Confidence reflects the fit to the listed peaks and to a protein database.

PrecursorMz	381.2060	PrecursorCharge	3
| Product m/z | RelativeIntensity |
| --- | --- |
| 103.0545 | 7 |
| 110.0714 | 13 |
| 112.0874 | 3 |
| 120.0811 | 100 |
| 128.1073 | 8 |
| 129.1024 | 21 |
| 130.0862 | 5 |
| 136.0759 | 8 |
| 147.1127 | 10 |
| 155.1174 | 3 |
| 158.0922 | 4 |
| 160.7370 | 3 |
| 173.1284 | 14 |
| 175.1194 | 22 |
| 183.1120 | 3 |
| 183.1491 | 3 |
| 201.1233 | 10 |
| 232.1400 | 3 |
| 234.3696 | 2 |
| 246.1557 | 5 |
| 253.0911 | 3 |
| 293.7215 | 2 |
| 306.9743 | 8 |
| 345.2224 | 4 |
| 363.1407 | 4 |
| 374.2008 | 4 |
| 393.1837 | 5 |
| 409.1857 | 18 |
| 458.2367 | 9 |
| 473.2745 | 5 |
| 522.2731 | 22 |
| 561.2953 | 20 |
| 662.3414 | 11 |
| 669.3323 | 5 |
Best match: KTSGVFIM(+31.99)AR (fairly confident)
Error: +0.0 ppm
Share of listed intensity explained: 51%
Taxon: Bacillus subtilis
Stretches of unproven order: K1-G4
Annotation:
112.0874: imm. R-17
120.0811: imm. F
158.0922: y1-17
175.1194: y1
246.1557: y2
374.2008: b4
409.1857: y3
473.2745: b5
522.2731: y4
669.3323: y5

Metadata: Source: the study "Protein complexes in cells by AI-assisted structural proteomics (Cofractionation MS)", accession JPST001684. Source species: Bacillus subtilis subsp. subtilis str. 168. Sample details: strain: 168. Digestion protease: trypsin. Run on Q Exactive.